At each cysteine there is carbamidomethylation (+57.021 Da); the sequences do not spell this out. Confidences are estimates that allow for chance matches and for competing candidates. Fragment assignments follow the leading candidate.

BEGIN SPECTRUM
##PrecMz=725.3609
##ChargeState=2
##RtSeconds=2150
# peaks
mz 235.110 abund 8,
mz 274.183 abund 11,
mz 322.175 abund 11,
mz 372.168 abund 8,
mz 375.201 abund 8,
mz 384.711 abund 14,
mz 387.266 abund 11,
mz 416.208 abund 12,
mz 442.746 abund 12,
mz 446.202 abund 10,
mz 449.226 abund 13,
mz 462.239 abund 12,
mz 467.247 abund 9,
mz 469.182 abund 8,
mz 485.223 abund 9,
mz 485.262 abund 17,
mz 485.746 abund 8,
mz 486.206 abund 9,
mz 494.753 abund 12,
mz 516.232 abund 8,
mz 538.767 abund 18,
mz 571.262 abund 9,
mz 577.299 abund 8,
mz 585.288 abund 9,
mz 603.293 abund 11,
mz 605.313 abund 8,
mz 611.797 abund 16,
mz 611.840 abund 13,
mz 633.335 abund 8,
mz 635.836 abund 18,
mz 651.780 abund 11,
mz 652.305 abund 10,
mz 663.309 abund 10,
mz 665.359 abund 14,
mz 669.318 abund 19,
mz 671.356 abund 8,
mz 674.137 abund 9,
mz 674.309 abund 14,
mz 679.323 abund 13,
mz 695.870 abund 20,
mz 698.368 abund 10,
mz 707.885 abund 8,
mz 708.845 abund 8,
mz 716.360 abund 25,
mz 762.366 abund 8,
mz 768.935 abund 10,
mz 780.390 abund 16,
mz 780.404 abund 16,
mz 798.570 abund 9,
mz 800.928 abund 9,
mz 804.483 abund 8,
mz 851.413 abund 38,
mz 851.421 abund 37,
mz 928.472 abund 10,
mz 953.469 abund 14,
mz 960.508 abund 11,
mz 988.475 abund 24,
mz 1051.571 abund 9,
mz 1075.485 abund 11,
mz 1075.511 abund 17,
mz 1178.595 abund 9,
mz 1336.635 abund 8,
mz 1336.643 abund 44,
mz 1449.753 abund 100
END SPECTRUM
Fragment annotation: {"274.183": "y2 +VR", "387.266": "y3 +L", "665.359": "y5 +YD", "780.390": "y6 +D", "851.421": "y7 +A", "988.475": "y8 +H", "494.753": "y8(2+)", "1075.511": "y9 +S", "611.797": "y10(2+) +F", "1336.635": "y11 +N", "375.201": "b3 +INF", "462.239": "b4 +S", "762.366": "y6-H2O", "485.746": "y8-H2O(2+)", "603.293": "y10-NH3(2+)", "716.360": "precursor-H2O(2+)", "372.168": "internal-FSH", "486.206": "internal-NFSH"}
Possible sequences:
1. INFSHADYDLVR - very strong
Formula: C65H96N18O20
Monoisotopic mass: 1448.7048 Da
Error: +1.7 ppm
Explained intensity: 28%
Backbone bonds with an ion: 9 of 11
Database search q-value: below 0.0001
From protein: Pyruvate kinase (pyk, A0A3M7L7T1)
Protein's organism: Chryseobacterium nematophagum

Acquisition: Biological source: Chryseobacterium nematophagum. The digesting enzyme was trypsin. The instrument used was timsTOF HT.